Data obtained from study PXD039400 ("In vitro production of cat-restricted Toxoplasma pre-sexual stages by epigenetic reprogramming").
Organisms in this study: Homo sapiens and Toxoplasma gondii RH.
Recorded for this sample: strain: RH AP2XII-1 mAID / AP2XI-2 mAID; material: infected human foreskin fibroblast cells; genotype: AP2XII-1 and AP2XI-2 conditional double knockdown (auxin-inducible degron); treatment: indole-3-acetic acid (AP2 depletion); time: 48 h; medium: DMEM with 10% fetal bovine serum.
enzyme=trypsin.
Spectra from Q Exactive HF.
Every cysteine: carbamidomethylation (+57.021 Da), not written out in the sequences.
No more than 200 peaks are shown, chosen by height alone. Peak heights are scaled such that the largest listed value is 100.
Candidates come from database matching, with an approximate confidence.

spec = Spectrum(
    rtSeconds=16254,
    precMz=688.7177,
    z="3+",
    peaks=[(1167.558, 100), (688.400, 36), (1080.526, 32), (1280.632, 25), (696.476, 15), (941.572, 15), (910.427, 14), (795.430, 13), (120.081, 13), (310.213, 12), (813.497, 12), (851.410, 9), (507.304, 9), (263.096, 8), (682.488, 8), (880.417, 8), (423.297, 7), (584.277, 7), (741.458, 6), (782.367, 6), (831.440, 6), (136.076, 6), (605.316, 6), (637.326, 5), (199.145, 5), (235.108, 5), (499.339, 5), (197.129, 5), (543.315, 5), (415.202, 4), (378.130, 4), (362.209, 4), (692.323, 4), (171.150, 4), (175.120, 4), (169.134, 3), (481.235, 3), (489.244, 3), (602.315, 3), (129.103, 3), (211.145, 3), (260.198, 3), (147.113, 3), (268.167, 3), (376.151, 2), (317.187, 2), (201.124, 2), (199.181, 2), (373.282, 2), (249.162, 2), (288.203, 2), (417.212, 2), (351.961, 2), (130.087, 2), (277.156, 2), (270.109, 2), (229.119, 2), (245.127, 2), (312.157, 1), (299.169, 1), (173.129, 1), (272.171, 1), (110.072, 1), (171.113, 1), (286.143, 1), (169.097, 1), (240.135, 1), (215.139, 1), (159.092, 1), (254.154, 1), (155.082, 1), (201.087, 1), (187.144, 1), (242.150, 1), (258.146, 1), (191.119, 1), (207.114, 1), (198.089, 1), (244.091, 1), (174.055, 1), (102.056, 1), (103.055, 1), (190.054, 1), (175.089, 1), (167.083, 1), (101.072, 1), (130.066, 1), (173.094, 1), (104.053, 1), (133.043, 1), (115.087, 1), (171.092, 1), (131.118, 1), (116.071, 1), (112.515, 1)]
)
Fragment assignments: y(1) at 175.120, y(4) at 507.304, y(4)++ at 254.154, y(6) at 782.367, y(7) at 910.427, y(9) at 1080.526, y(10) at 1167.558, y(10)++ at 584.277, y(11) at 1280.632, y(14)++ at 795.430, b(2) at 199.145, b(3) at 362.209, y(5)-NH3 at 605.316, a(2) at 171.150, PV-CO internal at 169.134, GI internal at 171.113, LS-CO internal at 173.129, PV internal at 197.129, LS internal at 201.124, LP internal at 211.145, LSG-H2O internal at 240.135, IQ internal at 242.150, YL-CO internal at 249.162, LSG internal at 258.146, YL internal at 277.156, LPV internal at 310.213, LPVL internal at 423.297, imm(Q) at 101.072, imm(F) at 120.081, imm(C(cam)) at 133.043, imm(Y) at 136.076
Rank 1: VVYLPVLLSGIQCDGFKR
Confidence: secure
Mods: only the fixed ones; Elemental formula: C95H154N24O25S; Monoisotopic mass: 2063.1238 Da; Taxon: Toxoplasma gondii; Precursor neutral mass: 2063.131 Da; Order not fixed by the main ion series: P5-L7, G10-I11, C13-D14, G15-K17